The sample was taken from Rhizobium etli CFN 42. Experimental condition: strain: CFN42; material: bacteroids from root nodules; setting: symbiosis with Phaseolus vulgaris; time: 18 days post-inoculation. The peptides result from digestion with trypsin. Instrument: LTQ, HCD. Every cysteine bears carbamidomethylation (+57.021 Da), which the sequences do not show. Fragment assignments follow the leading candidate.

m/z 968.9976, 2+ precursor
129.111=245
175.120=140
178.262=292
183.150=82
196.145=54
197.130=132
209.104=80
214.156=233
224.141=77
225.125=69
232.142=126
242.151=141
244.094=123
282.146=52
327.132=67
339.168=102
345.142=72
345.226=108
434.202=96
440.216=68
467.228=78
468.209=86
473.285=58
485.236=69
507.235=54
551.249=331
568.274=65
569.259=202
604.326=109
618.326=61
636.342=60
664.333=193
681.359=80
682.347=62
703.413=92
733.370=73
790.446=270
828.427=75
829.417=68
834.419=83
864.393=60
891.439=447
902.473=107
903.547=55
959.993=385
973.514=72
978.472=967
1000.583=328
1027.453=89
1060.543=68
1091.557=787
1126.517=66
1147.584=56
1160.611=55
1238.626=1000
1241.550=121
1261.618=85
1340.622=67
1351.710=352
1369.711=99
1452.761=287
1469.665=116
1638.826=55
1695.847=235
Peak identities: y1 +R 175.120, y2 +G 232.142, y3 +L 345.226, y4 +Q 473.285, y5 +M 604.326, y6 +E 733.370, y7 +T 834.419, y8 +G 891.439, y9 +S 978.472, y10 +L 1091.557, y11 +F 1238.626, y12 +L 1351.710, y13 +T 1452.761, y15 +GE 1638.826, y16 +G 1695.847, b2 +QL 242.151, b5 +GGE 485.236, b2-H2O 224.141, b2-NH3 225.125, b3-NH3 282.146, b4-NH3 339.168, b5-H2O 467.228, b5-NH3 468.209, b6-H2O 568.274, b6-NH3 569.259, b7-H2O 681.359, b7-NH3 682.347, b8-H2O 828.427, b8-NH3 829.417, a2 214.156, parent-H2O++ 959.993, internal-GGE 244.094, internal-GGET 345.142
Hits:
  QLGGETLFLSGTEMQLGR	99%
Mods: none | Calculated monoisotopic mass: 1935.9724 Da | Matched intensity: 65% | Bond coverage: 15 of 17 | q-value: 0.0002 | From protein: Ornithine carbamoyltransferase (argF, Q2KCV0) | Location: 66-83